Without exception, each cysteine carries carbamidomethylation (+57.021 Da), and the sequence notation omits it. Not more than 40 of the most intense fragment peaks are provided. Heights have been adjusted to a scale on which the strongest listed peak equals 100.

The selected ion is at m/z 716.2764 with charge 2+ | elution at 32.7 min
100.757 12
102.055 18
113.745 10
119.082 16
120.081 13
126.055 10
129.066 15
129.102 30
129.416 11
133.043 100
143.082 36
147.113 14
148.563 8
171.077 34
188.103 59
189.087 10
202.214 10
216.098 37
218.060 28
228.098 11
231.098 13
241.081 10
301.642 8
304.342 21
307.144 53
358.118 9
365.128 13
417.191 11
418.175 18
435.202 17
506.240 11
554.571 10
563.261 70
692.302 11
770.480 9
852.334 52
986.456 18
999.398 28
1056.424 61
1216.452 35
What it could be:
1) NTCGFCEGAQCK, 0.99
Calculated mass: 1430.5377 Da; Matched intensity: 73%; Backbone bonds with an ion: 10 of 11; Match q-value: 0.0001; Precursor neutral mass: 1430.538 Da; Order not fixed by the main ion series: N1-T2
Explained peaks:
* 102.055 = immonium E
* 120.081 = immonium F
* 129.066 = internal GA
* 129.102 = y1-H2O
* 133.043 = immonium C(cam)
* 147.113 = y1
* 188.103 = a2
* 216.098 = b2
* 218.060 = internal CG
* 307.144 = y2
* 358.118 = b3-H2O
* 365.128 = internal CGF
* 417.191 = y3-H2O
* 418.175 = y3-NH3
* 435.202 = y3
* 506.240 = y4
* 563.261 = y5
* 692.302 = y6
* 852.334 = y7
* 999.398 = y8
* 1056.424 = y9
* 1216.452 = y10

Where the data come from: Enzyme: trypsin. Tandem mass spectra were obtained on Q Exactive.